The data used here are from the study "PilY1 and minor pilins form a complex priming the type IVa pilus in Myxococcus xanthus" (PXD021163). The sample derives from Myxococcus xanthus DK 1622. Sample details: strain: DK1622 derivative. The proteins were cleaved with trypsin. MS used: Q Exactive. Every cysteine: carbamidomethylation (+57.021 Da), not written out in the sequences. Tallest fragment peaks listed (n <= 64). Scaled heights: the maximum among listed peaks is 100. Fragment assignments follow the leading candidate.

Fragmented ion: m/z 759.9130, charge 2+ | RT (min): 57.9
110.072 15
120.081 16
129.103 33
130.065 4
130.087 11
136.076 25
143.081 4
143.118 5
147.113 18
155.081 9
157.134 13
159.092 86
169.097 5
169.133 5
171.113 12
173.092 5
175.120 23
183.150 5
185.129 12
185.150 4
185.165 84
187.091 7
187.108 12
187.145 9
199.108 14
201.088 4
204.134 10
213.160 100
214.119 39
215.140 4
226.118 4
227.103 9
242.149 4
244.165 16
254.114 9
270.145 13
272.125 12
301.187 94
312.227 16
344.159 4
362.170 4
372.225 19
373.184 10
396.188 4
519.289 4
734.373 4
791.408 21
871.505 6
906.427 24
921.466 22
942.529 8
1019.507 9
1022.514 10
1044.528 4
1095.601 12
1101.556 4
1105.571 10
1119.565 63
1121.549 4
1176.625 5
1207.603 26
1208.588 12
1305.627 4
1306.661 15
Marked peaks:
120.081,immonium F
129.103,y1-H2O
130.087,y1-NH3
147.113,y1
155.081,int PG
169.097,int AP
185.165,a2
187.108,y2-NH3
187.145,int TL-CO
204.134,y2
213.160,b2
215.140,int TL
226.118,int APG
301.187,y3
312.227,b3
372.225,y4
373.184,int FAPG
519.289,y5
734.373,y7
791.408,y8
906.427,y9
1019.507,y10
1207.603,y12
1306.661,y13
Peptide matches:
  IVVSTLDGTNFAPGK (confidence 99%)
Modifications: none; Formula: C68H111N17O22; Theoretical neutral mass: 1517.8090 Da; Mass error: +1.6 ppm; Matched intensity: 52%; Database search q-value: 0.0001; Protein match: Peptidase, M28E family (MXAN_2760, Q1D8P6); Protein's organism: Myxococcus xanthus